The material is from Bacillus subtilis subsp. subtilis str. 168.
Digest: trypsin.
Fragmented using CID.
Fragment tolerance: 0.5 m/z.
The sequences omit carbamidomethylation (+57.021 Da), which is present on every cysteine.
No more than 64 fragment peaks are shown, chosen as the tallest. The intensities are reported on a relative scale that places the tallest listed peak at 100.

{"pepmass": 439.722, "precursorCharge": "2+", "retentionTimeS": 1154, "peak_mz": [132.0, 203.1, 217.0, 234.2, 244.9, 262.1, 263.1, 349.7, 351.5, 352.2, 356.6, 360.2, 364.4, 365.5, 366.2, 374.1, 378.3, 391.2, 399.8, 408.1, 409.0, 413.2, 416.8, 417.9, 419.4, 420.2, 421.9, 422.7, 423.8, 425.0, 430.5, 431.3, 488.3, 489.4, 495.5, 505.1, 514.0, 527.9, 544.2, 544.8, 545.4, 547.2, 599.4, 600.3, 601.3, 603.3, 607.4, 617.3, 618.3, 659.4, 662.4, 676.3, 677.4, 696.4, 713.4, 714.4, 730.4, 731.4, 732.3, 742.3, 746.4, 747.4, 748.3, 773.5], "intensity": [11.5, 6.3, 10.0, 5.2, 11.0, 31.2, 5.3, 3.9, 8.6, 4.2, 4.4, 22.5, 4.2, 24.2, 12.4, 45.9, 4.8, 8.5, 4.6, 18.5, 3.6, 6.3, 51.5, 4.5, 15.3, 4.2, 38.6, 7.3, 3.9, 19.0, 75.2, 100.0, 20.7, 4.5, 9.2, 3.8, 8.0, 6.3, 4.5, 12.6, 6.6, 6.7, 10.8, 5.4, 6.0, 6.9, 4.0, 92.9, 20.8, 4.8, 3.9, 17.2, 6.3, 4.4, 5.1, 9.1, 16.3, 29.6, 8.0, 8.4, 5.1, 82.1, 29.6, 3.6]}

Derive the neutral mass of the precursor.
877.429 Da, obtained as 2 × (m/z − 1.00728).

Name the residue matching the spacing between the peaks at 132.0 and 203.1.
The distance between the peaks is 71.1, which fits the residue mass of alanine (A), 71.0.

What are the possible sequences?
  FNEREAL: near certain

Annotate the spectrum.
617.3 = y5; 747.4 = b6; 430.5 = precursor-18^2; 374.1 = b3-17 or b6^2; 262.1 = b2; 731.4 = y6; 748.3 = b6 M+1; 618.3 = y5 M+1; 488.3 = y4; 676.3 = b5; 366.2 = y6^2; 132.0 = y1; 244.9 = b2-17 or y4^2; 599.4 = y5-18; 391.2 = b3; 732.3 = y6 M+1; 547.2 = b4; 677.4 = b5 M+1; 203.1 = y2; 234.2 = a2; 713.4 = y6-18; 489.4 = y4 M+1

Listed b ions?
b2, b3, b4, b5 and b6.

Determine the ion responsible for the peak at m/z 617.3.
The ion observed at m/z 617.3 is y5. It represents the last 5 residues (EREAL), charge 1+.

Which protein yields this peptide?
Repressor Rok (rok, O34857), residues 2 to 8.

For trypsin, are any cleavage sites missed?
The missed-cleavage count is 1, with no cut after R4.